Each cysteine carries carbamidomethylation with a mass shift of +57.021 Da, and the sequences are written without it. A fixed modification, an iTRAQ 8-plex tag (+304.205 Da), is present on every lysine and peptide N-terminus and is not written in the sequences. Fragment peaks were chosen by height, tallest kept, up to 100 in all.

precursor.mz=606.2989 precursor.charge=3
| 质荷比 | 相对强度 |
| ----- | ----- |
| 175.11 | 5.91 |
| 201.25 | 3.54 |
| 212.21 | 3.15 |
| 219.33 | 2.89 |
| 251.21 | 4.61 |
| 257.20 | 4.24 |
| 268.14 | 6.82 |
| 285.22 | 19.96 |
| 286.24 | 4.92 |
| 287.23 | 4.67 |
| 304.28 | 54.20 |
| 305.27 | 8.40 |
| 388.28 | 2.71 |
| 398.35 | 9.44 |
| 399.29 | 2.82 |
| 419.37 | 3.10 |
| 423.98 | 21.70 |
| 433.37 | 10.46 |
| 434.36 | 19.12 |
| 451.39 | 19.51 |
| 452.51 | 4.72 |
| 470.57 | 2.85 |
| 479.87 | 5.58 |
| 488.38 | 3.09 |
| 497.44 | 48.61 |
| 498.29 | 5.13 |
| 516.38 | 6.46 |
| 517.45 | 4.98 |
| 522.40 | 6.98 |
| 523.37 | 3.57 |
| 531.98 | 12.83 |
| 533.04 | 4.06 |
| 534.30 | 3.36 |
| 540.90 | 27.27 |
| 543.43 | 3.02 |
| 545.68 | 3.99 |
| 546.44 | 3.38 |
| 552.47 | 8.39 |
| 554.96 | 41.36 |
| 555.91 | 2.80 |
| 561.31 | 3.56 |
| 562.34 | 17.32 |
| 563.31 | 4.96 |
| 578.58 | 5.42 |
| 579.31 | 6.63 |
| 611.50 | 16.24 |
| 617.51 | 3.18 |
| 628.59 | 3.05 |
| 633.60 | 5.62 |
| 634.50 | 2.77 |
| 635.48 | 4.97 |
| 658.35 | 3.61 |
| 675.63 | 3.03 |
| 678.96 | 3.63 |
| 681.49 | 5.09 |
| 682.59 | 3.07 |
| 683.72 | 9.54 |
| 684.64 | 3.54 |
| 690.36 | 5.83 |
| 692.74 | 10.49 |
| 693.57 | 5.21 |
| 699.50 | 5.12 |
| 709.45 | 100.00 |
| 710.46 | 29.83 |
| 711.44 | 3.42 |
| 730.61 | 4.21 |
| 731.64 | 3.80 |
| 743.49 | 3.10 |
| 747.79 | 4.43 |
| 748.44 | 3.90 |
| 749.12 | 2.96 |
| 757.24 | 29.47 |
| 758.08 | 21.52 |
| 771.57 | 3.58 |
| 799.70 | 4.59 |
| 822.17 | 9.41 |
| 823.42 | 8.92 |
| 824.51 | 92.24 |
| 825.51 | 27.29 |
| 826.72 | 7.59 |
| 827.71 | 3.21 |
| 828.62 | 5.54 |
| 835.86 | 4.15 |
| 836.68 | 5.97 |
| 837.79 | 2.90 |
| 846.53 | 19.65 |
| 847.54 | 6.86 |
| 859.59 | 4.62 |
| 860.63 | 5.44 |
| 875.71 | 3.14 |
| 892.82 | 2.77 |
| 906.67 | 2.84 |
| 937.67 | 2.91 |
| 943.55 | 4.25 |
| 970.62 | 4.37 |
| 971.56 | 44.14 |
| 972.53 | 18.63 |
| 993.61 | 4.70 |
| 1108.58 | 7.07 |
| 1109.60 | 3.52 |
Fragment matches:
304.28,y2 +ER
433.37,y3 +E
846.53,y6 +HLY
423.98,y6++
993.61,y7 +F
497.44,y7++
434.36,b1 +E
562.34,b2 +Q
824.51,b4 +FD
971.56,b5 +F
611.50,b7++ +HL
822.17,b10++ +YEE
579.31,y4-NH3
681.49,a3
554.96,y8++ or b6++
692.74,y10++ or b8++
709.45,y5 or b3
563.31,b2 M+1
825.51,b4 M+1
847.54,y6 M+1
972.53,b5 M+1
Proposed sequence: EQFDFHLYEER 0.99
Modified residues: only the fixed ones
Chemical formula: C76[13C]7H117N20[15N]O25
Calculated monoisotopic mass: 1815.8735 Da
Precursor mass error: +0.8 ppm
Explained intensity: 54%
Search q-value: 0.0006
Measured neutral mass: 1815.875 Da
Order taken from the database: F3-D4, H6-L7

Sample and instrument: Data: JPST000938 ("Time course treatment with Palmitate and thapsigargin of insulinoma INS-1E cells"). Organism of origin: Rattus rattus. Sample conditions: material: INS-1E insulinoma cells; strain: INS-1E. Proteolytic enzyme: trypsin. Fragment spectra were generated by CID and measured on LTQ Orbitrap Velos. MS2 resolution: low (0.5 m/z tolerance).